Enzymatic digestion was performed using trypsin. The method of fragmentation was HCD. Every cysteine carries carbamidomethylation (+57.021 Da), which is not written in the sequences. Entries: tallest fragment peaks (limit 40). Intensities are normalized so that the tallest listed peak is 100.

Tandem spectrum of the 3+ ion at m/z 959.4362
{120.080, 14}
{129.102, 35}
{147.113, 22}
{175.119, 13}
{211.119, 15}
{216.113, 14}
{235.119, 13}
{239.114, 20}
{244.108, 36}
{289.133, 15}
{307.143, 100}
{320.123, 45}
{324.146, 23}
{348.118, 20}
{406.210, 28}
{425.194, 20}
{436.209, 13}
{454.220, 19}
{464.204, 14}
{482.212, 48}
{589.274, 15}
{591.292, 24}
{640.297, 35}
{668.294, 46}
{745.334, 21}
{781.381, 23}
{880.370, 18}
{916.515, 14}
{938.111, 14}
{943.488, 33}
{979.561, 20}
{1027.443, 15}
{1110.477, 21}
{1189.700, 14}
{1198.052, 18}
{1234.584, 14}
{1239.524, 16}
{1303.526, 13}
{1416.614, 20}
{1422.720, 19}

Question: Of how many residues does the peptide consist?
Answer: Residues: 23.

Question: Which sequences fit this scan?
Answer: {"GWTHWIEGDKLHLEM[+15.9949]FCEGQVCK": "99%"}

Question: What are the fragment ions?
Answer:
m/z 147.113: y1 +K
m/z 307.143: y2 +C
m/z 406.210: y3 +V
m/z 591.292: y5 +GQ
m/z 880.370: y7 +CE
m/z 1027.443: y8 +F
m/z 1303.526: y10 +EM[+15.9949]
m/z 1416.614: y11 +L
m/z 1198.052: y19^2+
m/z 244.108: b2 +GW
m/z 482.212: b4 +TH
m/z 668.294: b5 +W
m/z 781.381: b6 +I
m/z 129.102: y1-H2O
m/z 289.133: y2-H2O
m/z 1110.477: y9-CH4SO
m/z 464.204: b4-H2O
m/z 216.113: a2
m/z 454.220: a4
m/z 640.297: a5
m/z 211.119: int(TH-CO)
m/z 239.114: int(TH)
m/z 324.146: int(HW)
m/z 425.194: int(WTH)
m/z 120.080: imm. F

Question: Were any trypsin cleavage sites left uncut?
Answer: It contains 1, located after K10.